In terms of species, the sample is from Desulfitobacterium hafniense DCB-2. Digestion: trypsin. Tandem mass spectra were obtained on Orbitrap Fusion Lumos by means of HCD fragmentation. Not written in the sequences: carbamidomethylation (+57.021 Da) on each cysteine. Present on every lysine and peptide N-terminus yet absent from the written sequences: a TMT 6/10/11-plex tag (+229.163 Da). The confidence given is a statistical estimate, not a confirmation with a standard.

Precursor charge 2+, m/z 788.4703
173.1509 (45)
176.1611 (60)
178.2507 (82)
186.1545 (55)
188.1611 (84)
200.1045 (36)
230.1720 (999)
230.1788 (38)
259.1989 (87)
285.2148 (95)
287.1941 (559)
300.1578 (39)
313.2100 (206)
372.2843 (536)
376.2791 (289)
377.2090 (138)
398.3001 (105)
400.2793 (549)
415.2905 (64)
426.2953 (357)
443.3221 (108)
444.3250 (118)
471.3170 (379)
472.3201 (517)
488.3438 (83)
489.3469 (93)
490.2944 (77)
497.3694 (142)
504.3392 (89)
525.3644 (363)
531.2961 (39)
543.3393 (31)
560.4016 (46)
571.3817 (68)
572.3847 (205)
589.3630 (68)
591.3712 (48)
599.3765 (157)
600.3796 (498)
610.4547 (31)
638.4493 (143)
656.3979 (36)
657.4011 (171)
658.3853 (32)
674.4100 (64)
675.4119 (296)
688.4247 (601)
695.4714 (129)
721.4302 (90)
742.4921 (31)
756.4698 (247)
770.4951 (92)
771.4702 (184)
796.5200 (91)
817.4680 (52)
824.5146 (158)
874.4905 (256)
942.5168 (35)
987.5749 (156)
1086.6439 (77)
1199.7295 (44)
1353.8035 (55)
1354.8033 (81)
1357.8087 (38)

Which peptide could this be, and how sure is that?
- M[Oxidation]LVIGEPSQK [secure, 99%]

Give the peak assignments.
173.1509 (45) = n/a
176.1611 (60) = n/a
178.2507 (82) = n/a
186.1545 (55) = n/a
188.1611 (84) = n/a
200.1045 (36) = n/a
230.1720 (999) = intact tag
230.1788 (38) = n/a
259.1989 (87) = n/a
285.2148 (95) = n/a
287.1941 (559) = n/a
300.1578 (39) = n/a
313.2100 (206) = n/a
372.2843 (536) = n/a
376.2791 (289) = y1+
377.2090 (138) = b1+
398.3001 (105) = n/a
400.2793 (549) = n/a
415.2905 (64) = n/a
426.2953 (357) = b2-CH4SO+
443.3221 (108) = n/a
444.3250 (118) = n/a
471.3170 (379) = n/a
472.3201 (517) = n/a
488.3438 (83) = n/a
489.3469 (93) = n/a
490.2944 (77) = b2+
497.3694 (142) = n/a
504.3392 (89) = y2+
525.3644 (363) = b3-CH4SO+
531.2961 (39) = n/a
543.3393 (31) = n/a
560.4016 (46) = n/a
571.3817 (68) = n/a
572.3847 (205) = n/a
589.3630 (68) = b3+
591.3712 (48) = y3+
599.3765 (157) = n/a
600.3796 (498) = n/a
610.4547 (31) = n/a
638.4493 (143) = b4-CH4SO+
656.3979 (36) = n/a
657.4011 (171) = n/a
658.3853 (32) = n/a
674.4100 (64) = n/a
675.4119 (296) = n/a
688.4247 (601) = y4+
695.4714 (129) = b5-CH4SO+
721.4302 (90) = n/a
742.4921 (31) = n/a
756.4698 (247) = p-CH4SO++
770.4951 (92) = n/a
771.4702 (184) = n/a
796.5200 (91) = n/a
817.4680 (52) = y5+
824.5146 (158) = b6-CH4SO+
874.4905 (256) = y6+
942.5168 (35) = n/a
987.5749 (156) = y7+
1086.6439 (77) = y8+
1199.7295 (44) = y9+
1353.8035 (55) = n/a
1354.8033 (81) = n/a
1357.8087 (38) = n/a

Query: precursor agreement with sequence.
The error is +9.7 ppm relative to the theoretical m/z of 788.4627.

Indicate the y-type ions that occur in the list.
y1, y2, y3, y4, y5, y6, y7, y8 and y9.